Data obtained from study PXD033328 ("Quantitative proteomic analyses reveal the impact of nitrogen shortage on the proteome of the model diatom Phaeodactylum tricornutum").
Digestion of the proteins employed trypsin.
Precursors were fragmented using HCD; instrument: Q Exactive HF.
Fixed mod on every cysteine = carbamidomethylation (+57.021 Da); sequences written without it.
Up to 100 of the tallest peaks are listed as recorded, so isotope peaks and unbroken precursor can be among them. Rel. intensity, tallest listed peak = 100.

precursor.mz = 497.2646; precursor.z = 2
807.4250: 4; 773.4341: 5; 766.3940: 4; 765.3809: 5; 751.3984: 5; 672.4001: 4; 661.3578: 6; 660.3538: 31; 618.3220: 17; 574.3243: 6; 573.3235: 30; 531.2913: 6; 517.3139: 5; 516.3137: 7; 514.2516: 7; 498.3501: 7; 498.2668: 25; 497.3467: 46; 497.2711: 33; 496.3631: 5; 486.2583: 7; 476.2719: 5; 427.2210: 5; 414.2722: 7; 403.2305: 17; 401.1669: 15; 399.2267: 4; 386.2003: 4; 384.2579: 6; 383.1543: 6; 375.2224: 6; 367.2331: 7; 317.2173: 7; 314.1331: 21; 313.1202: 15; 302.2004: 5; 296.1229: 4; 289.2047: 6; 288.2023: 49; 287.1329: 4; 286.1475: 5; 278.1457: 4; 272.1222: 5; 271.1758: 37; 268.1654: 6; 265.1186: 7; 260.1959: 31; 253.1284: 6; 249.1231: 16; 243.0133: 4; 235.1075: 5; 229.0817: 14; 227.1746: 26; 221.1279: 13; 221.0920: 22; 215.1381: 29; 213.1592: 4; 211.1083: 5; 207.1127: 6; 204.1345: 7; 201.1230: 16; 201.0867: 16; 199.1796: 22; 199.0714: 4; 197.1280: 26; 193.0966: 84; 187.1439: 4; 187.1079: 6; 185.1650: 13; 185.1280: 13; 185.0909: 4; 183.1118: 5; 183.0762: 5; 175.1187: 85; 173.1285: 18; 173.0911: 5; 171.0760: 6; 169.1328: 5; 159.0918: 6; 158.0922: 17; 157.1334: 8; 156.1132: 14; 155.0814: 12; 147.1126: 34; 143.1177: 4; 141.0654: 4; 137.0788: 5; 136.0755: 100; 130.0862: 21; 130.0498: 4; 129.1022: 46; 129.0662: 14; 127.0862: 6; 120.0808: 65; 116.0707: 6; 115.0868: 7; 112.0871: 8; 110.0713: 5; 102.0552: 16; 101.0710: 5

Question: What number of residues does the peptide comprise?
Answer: The peptide has 9 residues.

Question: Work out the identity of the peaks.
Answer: 129.1022: y1-H2O, 130.0862: y1-NH3, 136.0755: immonium Y, 137.0788: immonium Y 13C, 147.1126: y1, 193.0966: a2, 221.0920: b2, 260.1959: y2, 296.1229: internal PTD-H2O, 314.1331: internal PTD, 375.2224: y3, 401.1669: internal SPTD, 427.2210: internal PTDL, 476.2719: y4, 573.3235: y5, 574.3243: y5 13C, 660.3538: y6, 661.3578: y6 13C, 773.4341: y7

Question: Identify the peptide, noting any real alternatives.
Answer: GYISPTDLK (firm, 99%)

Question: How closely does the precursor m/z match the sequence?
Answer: The calculated m/z equals 497.2662; accordingly, the error equals -3.2 ppm.

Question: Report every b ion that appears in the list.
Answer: b2.

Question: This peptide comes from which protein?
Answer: EF-hand domain-containing protein (PTTT1_LOCUS12905, A0A8J9SS84), residues 33 to 41.

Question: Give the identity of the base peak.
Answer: That's immonium Y at m/z 136.0755, in other words the immonium ion of tyrosine.